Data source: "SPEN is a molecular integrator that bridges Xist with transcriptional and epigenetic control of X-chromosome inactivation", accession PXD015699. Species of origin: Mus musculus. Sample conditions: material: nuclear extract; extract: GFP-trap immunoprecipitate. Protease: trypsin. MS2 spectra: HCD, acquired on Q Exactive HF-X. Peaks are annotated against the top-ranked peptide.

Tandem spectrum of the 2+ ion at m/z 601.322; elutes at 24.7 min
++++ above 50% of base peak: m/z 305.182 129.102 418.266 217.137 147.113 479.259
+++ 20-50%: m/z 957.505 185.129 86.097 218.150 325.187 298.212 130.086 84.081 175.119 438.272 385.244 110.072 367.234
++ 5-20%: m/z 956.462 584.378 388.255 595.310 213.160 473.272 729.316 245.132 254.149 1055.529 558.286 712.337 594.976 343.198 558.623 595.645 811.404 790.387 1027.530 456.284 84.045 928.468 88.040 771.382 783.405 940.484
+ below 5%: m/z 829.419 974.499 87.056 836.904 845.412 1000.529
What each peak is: K-NH3 immonium = 84.08, L/I immonium = 86.10, N immonium = 87.06, D immonium = 88.04, y1-H2O = 129.10, y1-NH3 = 130.09, y1 = 147.11, a2 = 217.14, b2 = 245.13, y9 2+ = 479.26, b7 = 771.38, a9 = 928.47, y9-NH3 = 940.48, b9 = 956.46, y9 = 957.51, a10 = 1027.53, b10 = 1055.53
Candidates:
1. MLPGRTDNAVK	90%
Modifications: none; Formula: C50H88N16O16S; Calculated monoisotopic mass: 1200.6285 Da; Intensity explained: 43%; Bond coverage: 4 of 10; Protein: Myb-related protein B (Mybl2, P48972); Residues: 163-173; Protein's organism: Mus musculus; Observed mass: 1200.629 Da; Residues whose order the peaks leave open: M1-L2, P3-D7, N8-A9